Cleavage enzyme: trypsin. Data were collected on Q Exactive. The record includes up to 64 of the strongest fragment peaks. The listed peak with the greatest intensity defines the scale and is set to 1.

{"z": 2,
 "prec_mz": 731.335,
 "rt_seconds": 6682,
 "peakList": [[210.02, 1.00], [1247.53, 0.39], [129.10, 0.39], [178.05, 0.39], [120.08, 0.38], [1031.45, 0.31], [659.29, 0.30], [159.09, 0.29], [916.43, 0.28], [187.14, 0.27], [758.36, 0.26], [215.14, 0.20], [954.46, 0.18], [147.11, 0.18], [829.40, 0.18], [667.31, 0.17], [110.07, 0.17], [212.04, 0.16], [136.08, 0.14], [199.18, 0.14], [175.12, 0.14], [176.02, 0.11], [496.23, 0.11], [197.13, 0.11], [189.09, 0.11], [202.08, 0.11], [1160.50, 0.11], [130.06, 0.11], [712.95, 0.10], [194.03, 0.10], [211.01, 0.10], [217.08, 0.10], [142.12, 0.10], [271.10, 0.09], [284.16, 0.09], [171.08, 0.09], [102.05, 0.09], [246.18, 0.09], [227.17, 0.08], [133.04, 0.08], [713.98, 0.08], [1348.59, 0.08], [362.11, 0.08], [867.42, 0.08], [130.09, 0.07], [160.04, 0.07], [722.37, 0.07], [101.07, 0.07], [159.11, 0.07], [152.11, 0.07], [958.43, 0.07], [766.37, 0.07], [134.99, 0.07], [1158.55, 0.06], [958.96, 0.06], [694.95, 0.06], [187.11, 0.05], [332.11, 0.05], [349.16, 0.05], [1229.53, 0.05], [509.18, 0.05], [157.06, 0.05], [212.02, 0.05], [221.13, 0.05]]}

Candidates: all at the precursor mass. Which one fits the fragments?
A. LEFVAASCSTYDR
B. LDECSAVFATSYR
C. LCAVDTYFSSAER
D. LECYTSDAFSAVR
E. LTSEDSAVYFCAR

Answer E: LTSEDSAVYFCAR. A count of matched b and y ions gives 2 for A, 2 for B, 2 for C, 2 for D and 12 for E.

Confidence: 0.99
Peak assignments: 175.12 = y1 +R, 349.16 = y3 +CA, 496.23 = y4 +F, 659.29 = y5 +Y, 758.36 = y6 +V, 829.40 = y7 +A, 916.43 = y8 +S, 1031.45 = y9 +D, 1160.50 = y10 +E, 1247.53 = y11 +S, 1348.59 = y12 +T, 215.14 = b2 +LT, 1229.53 = y11-H2O, 197.13 = b2-H2O, 284.16 = b3-H2O, 187.14 = a2, 332.11 = int(SED), 102.05 = E immonium, 120.08 = F immonium, 136.08 = Y immonium